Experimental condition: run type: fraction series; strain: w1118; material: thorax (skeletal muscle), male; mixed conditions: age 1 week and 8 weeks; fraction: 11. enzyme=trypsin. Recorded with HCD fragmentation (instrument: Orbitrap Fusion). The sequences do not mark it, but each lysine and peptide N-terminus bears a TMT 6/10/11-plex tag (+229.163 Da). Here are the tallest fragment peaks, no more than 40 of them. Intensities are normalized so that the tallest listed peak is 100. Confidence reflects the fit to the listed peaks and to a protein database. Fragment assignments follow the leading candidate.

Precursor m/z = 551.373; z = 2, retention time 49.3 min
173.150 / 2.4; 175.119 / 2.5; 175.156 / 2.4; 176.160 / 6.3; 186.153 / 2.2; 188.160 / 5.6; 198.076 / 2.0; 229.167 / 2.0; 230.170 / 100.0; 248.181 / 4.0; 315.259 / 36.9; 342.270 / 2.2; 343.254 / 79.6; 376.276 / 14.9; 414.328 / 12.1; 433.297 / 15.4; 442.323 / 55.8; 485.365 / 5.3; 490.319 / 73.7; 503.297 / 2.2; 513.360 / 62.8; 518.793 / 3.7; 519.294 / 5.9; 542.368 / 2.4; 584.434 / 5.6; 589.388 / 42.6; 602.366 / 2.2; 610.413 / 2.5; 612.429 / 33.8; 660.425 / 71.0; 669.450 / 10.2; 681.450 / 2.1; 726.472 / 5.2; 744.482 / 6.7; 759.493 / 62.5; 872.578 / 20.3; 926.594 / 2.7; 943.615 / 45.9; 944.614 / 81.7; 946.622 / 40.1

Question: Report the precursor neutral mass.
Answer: By the relation M = (m/z − 1.00728) × 2, M is 1100.731 Da.

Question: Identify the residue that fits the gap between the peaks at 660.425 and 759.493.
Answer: Subtraction gives 99.068, which matches the residue mass of valine (V) (99.068).

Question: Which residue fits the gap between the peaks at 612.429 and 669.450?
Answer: The peaks are 57.021 apart, matching glycine (G) with residue mass 57.021.

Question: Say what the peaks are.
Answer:
376.276,y1 +K
433.297,y2 +G
490.319,y3 +G
589.388,y4 +V
660.425,y5 +A
759.493,y6 +V
343.254,b1 +L
442.323,b2 +V
513.360,b3 +A
612.429,b4 +V
669.450,b5 +G
726.472,b6 +G
315.259,a1
414.328,a2
485.365,a3
584.434,a4
542.368,p-H2O(2+)
230.170,tag ion

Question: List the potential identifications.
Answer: LVAVGGK (prob. 99%)

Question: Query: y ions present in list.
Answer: y1, y2, y3, y4, y5 and y6.

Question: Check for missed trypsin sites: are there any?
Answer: Count: 0.

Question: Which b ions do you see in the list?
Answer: b1, b2, b3, b4, b5 and b6.

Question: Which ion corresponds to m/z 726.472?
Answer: The identity of the m/z 726.472 peak is b6: the first 6 residues (LVAVGG), charge 1+.